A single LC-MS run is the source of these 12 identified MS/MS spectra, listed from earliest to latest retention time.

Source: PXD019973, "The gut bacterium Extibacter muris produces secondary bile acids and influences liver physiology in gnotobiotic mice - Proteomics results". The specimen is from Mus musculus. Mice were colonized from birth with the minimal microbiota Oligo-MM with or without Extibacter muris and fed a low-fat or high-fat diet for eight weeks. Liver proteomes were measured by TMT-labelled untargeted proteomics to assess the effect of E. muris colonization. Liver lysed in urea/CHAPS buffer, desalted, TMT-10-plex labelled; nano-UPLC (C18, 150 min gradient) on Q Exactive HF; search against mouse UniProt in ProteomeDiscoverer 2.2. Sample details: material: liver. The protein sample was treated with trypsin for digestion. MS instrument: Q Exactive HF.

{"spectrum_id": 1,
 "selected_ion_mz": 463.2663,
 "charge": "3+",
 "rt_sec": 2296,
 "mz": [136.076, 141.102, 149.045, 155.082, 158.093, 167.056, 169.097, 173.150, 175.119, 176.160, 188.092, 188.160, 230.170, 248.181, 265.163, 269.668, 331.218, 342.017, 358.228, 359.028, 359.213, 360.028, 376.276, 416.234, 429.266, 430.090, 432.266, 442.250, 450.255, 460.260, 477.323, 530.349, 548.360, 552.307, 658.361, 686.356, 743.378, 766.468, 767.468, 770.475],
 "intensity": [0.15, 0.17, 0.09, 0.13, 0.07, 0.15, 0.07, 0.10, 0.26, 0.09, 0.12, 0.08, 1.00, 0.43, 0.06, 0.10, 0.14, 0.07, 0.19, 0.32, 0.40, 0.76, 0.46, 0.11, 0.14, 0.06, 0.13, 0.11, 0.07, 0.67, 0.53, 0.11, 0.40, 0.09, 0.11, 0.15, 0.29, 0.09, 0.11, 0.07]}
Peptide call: (+229.16)-ETPEGPATK(+229.16)
Confidence: firm
Competing matches: none found
Elemental formula: C55[13C]8H104N12[15N]2O20; Calculated mass: 1386.7760 Da; Measured neutral mass: 1386.777 Da; Order not fixed by the main ion series: P3-E4
Peak assignments:
* 230.170 = intact tag
* 460.260 = b2
* 477.323 = y2
* 376.276 = y1
* 548.360 = y3
* 359.213 = b1
* 743.378 = b5
* 686.356 = b4
* 331.218 = a1
* 432.266 = a2
* 658.361 = a4
* 530.349 = y3-H2O
* 442.250 = b2-H2O

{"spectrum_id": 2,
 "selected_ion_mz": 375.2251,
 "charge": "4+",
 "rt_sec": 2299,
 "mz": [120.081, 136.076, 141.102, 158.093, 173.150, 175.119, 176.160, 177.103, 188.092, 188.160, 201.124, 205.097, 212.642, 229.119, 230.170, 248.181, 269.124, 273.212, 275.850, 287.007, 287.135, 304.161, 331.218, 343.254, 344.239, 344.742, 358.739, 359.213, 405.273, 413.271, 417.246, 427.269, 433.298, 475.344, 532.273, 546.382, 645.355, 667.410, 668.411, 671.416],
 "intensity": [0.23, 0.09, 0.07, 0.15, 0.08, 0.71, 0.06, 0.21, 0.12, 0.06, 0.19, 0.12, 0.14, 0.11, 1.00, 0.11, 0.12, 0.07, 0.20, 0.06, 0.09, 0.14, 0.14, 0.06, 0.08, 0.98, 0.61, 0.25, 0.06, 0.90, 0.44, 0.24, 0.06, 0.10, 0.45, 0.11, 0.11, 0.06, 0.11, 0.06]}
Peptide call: (+229.16)-EK(+229.16)HLDLER
Confidence: firm
Competing matches: none found
Elemental formula: C60[13C]8H114N16[15N]2O19; Calculated mass: 1496.8717 Da; Measured neutral mass: 1496.871 Da; Order not fixed by the main ion series: none
Peak assignments:
* 230.170 = intact tag
* 175.119 = y1
* 358.739 = b2 2+
* 532.273 = y4
* 417.246 = y3
* 359.213 = b1
* 427.269 = b3 2+
* 158.093 = y1-NH3
* 331.218 = a1
* 304.161 = y2
* 645.355 = y5
* 287.135 = y2-NH3

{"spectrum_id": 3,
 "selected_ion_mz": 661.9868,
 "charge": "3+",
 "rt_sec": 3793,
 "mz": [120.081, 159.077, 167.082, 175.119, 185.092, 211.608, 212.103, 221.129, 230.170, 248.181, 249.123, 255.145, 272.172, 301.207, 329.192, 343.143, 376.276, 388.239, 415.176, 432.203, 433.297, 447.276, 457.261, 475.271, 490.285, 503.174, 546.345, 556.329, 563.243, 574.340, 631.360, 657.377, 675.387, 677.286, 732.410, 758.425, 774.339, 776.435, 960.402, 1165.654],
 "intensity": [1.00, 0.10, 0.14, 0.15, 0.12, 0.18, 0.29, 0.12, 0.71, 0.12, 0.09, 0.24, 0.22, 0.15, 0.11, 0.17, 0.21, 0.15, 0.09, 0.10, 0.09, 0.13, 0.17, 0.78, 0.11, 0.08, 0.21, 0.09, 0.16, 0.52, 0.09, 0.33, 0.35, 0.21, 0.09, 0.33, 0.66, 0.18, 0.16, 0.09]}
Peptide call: (+229.16)-ASSVTTFTGEPNMC(+57.02)PR
Confidence: firm
Competing matches: none found
Elemental formula: C80[13C]4H135N22[15N]O28S2; Calculated mass: 1982.9393 Da; Measured neutral mass: 1982.939 Da; Order not fixed by the main ion series: F7-T8, G9-E10
Peak assignments:
* 120.081 = F immonium
* 475.271 = b3
* 230.170 = intact tag
* 774.339 = y6
* 574.340 = b4
* 675.387 = b5
* 657.377 = b5-H2O
* 758.425 = b6-H2O
* 212.103 = int. PN
* 255.145 = y2-NH3
* 272.172 = y2
* 677.286 = y5
* 546.345 = a4
* 776.435 = b6
* 343.143 = int. PNM
* 457.261 = b3-H2O
* 563.243 = y4
* 960.402 = y8
* 301.207 = b1
* 175.119 = y1
* 388.239 = b2
* 447.276 = a3
* 221.129 = int. TF-CO
* 432.203 = y3
* 159.077 = int. TG
* 415.176 = y3-NH3
* 556.329 = b4-H2O
* 249.123 = int. TF
* 503.174 = int. PNMC(+57.02)

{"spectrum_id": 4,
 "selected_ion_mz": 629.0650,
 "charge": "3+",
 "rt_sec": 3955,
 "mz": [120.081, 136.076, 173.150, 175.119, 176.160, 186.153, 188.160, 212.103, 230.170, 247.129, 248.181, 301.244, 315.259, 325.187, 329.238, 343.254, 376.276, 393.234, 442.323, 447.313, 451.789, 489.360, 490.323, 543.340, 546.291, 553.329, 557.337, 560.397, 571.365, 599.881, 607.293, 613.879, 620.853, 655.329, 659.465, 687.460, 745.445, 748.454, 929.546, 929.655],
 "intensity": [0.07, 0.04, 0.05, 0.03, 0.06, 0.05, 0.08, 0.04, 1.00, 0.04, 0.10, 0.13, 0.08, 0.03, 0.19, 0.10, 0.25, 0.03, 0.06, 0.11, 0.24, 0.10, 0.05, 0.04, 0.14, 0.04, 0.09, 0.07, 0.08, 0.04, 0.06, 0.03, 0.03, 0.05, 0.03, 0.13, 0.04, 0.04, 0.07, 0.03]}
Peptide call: (+229.16)-IFYTTTPVK(+229.16)K(+229.16)
Confidence: good
Competing matches: none found
Elemental formula: C82[13C]12H152N15[15N]3O21; Calculated mass: 1884.1693 Da; Measured neutral mass: 1884.173 Da; Order not fixed by the main ion series: Y3-T6, P7-K9
Peak assignments:
* 230.170 = intact tag
* 376.276 = y1
* 343.254 = b1
* 315.259 = a1
* 120.081 = F immonium
* 490.323 = b2
* 136.076 = Y immonium
* 929.655 = y4

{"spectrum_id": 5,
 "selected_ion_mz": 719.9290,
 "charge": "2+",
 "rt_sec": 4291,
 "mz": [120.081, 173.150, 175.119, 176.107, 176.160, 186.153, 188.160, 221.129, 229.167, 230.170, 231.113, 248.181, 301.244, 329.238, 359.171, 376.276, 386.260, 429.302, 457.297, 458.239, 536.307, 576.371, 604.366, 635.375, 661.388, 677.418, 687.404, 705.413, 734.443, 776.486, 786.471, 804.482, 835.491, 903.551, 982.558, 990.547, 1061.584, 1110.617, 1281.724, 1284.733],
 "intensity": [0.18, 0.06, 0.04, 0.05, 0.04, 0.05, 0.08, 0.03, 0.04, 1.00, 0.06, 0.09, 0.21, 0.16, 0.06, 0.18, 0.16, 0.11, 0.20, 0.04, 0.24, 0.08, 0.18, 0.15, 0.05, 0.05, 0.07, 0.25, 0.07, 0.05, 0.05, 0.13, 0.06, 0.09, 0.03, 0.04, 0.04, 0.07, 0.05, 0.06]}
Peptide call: (+229.16)-VGAFTVVC(+57.02)K(+229.16)
Confidence: firm
Competing matches: none found
Elemental formula: C60[13C]8H113N13[15N]2O16S; Calculated mass: 1437.8420 Da; Measured neutral mass: 1437.843 Da; Order not fixed by the main ion series: none
Peak assignments:
* 230.170 = intact tag
* 705.413 = b5
* 536.307 = y2
* 301.244 = a1
* 457.297 = b3
* 604.366 = b4
* 120.081 = F immonium
* 376.276 = y1
* 386.260 = b2
* 329.238 = b1
* 635.375 = y3
* 804.482 = b6
* 429.302 = a3
* 903.551 = b7
* 576.371 = a4
* 1110.617 = y8
* 687.404 = b5-H2O
* 734.443 = y4
* 835.491 = y5
* 786.471 = b6-H2O
* 677.418 = a5
* 776.486 = a6
* 982.558 = y6

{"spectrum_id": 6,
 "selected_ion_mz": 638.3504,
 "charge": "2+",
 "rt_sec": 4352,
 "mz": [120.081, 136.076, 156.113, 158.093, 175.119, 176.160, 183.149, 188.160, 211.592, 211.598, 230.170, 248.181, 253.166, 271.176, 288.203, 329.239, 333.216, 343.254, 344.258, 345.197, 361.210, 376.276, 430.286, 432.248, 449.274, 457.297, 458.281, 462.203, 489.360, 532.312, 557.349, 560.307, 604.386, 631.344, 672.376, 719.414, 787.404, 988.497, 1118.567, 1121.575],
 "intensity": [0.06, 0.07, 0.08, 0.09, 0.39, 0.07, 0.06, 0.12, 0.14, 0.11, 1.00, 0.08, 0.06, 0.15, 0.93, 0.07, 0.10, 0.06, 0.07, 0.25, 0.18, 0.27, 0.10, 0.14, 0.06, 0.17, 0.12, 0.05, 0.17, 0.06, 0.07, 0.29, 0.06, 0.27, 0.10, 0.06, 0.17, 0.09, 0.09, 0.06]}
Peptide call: (+229.16)-MAQALEDLR
Confidence: firm
Competing matches: none found
Elemental formula: C51[13C]4H95N14[15N]O17S; Calculated mass: 1274.6856 Da; Measured neutral mass: 1274.686 Da; Order not fixed by the main ion series: L5-D7
Peak assignments:
* 230.170 = intact tag
* 288.203 = y2
* 175.119 = y1
* 560.307 = b3
* 631.344 = b4
* 361.210 = b1
* 271.176 = y2-NH3
* 432.248 = b2
* 333.216 = a1
* 158.093 = y1-NH3
* 988.497 = b7
* 532.312 = a3

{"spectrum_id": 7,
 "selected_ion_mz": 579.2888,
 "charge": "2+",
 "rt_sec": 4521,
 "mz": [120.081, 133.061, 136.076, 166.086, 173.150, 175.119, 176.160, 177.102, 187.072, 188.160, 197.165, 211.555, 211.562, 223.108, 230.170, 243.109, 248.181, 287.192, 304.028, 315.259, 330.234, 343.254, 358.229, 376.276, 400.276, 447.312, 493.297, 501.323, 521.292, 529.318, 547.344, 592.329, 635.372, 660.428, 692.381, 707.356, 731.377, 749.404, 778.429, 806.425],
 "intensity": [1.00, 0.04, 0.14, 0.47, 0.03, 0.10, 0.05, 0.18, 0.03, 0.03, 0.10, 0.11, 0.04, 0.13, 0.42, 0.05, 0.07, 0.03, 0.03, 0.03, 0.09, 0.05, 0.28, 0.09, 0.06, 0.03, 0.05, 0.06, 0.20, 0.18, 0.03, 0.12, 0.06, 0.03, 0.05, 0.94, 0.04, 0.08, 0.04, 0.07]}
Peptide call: (+229.16)-QYADVEGF
Confidence: firm
Competing matches: none found
Elemental formula: C50[13C]4H77N10[15N]O17; Calculated mass: 1156.5603 Da; Measured neutral mass: 1156.563 Da; Order not fixed by the main ion series: none
Peak assignments:
* 120.081 = F immonium
* 707.356 = b4
* 166.086 = y1
* 230.170 = intact tag
* 358.229 = b1
* 521.292 = b2
* 136.076 = Y immonium
* 223.108 = y2
* 592.329 = b3
* 330.234 = a1
* 806.425 = b5
* 493.297 = a2
* 778.429 = a5
* 187.072 = int. AD

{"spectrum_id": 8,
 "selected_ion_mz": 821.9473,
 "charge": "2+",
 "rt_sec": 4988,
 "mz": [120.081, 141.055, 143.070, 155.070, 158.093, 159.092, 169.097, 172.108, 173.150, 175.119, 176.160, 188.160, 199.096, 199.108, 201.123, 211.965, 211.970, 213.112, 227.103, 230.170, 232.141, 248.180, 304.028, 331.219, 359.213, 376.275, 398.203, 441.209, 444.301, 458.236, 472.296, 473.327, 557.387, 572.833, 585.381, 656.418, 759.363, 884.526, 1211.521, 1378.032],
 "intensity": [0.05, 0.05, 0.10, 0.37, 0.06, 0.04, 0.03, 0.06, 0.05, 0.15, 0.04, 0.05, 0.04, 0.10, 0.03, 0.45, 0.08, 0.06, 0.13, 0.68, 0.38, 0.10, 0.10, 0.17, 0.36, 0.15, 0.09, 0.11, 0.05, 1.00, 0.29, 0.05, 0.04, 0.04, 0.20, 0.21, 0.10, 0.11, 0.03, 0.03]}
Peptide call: (+229.16)-ELLALDSVDPEGR
Confidence: firm
Competing matches: none found
Elemental formula: C68[13C]4H120N17[15N]O25; Calculated mass: 1641.8777 Da; Measured neutral mass: 1641.880 Da; Order not fixed by the main ion series: L5-D6, S7-D9, P10-E11
Peak assignments:
* 458.236 = y4
* 230.170 = intact tag
* 232.141 = y2
* 359.213 = b1
* 472.296 = b2
* 656.418 = b4
* 585.381 = b3
* 331.219 = a1
* 175.119 = y1
* 227.103 = int. PE
* 441.209 = y4-NH3
* 884.526 = b6
* 199.108 = int. PE-CO
* 759.363 = y7
* 158.093 = y1-NH3
* 444.301 = a2
* 557.387 = a3

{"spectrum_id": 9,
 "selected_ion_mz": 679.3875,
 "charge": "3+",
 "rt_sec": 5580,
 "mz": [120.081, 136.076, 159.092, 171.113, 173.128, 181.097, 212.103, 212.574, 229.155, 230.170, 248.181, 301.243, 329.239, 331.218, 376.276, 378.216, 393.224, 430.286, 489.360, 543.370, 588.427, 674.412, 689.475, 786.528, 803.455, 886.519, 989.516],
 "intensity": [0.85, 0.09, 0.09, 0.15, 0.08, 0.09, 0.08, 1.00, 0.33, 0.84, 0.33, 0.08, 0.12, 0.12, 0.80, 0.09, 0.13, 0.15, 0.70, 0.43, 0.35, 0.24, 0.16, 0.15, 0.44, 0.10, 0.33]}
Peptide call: (+229.16)-VTLMEEGFNPTVIK(+229.16)
Confidence: firm
Competing matches: none found
Elemental formula: C87[13C]8H156N18[15N]2O26S; Calculated mass: 2035.1429 Da; Measured neutral mass: 2035.141 Da; Order not fixed by the main ion series: E6-G7, F8-N9
Peak assignments:
* 120.081 = F immonium
* 230.170 = intact tag
* 376.276 = y1
* 489.360 = y2
* 803.455 = b5
* 543.370 = b3
* 588.427 = y3
* 989.516 = b7
* 674.412 = b4
* 689.475 = y4
* 430.286 = b2
* 786.528 = y5
* 329.239 = b1
* 301.243 = a1
* 212.103 = int. NP

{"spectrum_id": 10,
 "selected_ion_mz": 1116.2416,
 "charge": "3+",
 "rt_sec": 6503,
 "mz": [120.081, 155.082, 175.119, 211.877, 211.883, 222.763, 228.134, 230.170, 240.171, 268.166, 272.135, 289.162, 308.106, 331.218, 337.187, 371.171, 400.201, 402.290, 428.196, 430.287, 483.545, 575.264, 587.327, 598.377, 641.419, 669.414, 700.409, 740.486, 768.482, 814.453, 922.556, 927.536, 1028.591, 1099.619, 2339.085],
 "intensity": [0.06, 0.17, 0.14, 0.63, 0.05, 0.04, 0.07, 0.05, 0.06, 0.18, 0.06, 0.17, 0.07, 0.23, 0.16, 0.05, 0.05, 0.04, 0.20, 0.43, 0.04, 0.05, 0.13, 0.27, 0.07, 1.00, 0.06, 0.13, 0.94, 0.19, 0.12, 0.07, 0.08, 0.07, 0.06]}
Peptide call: (+229.16)-TVPAAVPGIC(+57.02)FLSGGMSEEDATLNLNAINR
Confidence: good
Competing matches: none found
Elemental formula: C141[13C]4H237N38[15N]O47S2; Calculated mass: 3345.6900 Da; Measured neutral mass: 3345.703 Da; Order not fixed by the main ion series: P3-A4, P7-G8, I9-D20, N26-I28
Peak assignments:
* 669.414 = b5
* 768.482 = b6
* 430.287 = b2
* 598.377 = b4
* 331.218 = b1
* 428.196 = int. PGIC(+57.02)
* 814.453 = y7
* 268.166 = int. VPA
* 155.082 = int. PG
* 289.162 = y2
* 175.119 = y1
* 740.486 = a6
* 587.327 = y5
* 922.556 = b8
* 1028.591 = y9
* 228.134 = int. LN
* 1099.619 = y10
* 641.419 = a5
* 308.106 = int. C(+57.02)F
* 927.536 = y8
* 120.081 = F immonium
* 272.135 = y2-NH3
* 700.409 = y6
* 575.264 = int. PGIC(+57.02)F
* 230.170 = intact tag
* 402.290 = a2

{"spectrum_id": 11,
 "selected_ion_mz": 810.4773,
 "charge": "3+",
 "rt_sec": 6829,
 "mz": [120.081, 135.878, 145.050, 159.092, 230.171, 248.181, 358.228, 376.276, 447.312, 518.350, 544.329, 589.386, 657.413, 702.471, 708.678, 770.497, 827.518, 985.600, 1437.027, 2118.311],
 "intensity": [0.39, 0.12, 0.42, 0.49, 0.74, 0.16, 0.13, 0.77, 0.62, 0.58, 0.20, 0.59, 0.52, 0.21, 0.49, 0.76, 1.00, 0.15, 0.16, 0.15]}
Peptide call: (+229.16)-QVSLLGWSDGGITALIAAAK(+229.16)
Confidence: firm
Competing matches: none found
Elemental formula: C105[13C]8H187N25[15N]2O31; Calculated mass: 2428.4095 Da; Measured neutral mass: 2428.410 Da; Order not fixed by the main ion series: V2-S3, W7-L15
Peak assignments:
* 827.518 = b6
* 376.276 = y1
* 770.497 = b5
* 230.171 = intact tag
* 447.312 = y2
* 589.386 = y4
* 518.350 = y3
* 657.413 = b4
* 159.092 = W immonium
* 702.471 = y5
* 544.329 = b3
* 358.228 = b1

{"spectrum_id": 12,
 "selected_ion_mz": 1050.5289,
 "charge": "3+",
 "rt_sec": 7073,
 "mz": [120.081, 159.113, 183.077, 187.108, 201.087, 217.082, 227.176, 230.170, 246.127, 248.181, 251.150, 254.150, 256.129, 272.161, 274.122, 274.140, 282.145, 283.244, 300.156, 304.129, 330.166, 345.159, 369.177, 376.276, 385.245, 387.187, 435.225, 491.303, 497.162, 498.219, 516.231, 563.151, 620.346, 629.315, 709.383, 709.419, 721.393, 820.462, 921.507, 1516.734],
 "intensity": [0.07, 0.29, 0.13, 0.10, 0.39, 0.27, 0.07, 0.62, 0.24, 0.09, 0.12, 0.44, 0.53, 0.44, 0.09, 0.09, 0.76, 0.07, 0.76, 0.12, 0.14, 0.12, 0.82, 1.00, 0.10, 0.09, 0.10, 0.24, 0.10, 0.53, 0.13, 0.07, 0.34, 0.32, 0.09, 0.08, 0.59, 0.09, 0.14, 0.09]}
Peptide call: (+42.01)-ASVSELAC(+57.02)IYSALILHDDEVTVTEDK(+229.16)
Confidence: good
Competing matches: none found
Elemental formula: C134[13C]4H222N31[15N]O49S; Calculated mass: 3148.5689 Da; Measured neutral mass: 3148.565 Da; Order not fixed by the main ion series: A1-S2, A7-L15, H16-V20
Peak assignments:
* 376.276 = y1
* 369.177 = b4-H2O
* 300.156 = b3
* 282.145 = b3-H2O
* 230.170 = intact tag
* 721.393 = y4
* 498.219 = b5-H2O
* 256.129 = int. SVS-H2O
* 272.161 = a3
* 201.087 = b2
* 620.346 = y3
* 629.315 = b6
* 159.113 = int. SV-CO
* 217.082 = int. SE
* 246.127 = int. C(+57.02)I-CO
* 491.303 = y2
* 921.507 = y6
* 330.166 = int. SEL
* 516.231 = b5
* 183.077 = b2-H2O
* 345.159 = int. LAC(+57.02)
* 251.150 = int. LH
* 497.162 = int. HDDE
* 187.108 = int. SV
* 435.225 = int. IYSA
* 385.245 = int. SALI
* 387.187 = b4
* 1516.734 = y11
* 274.140 = int. SVS
* 820.462 = y5
* 274.122 = int. C(+57.02)I
* 227.176 = int. LI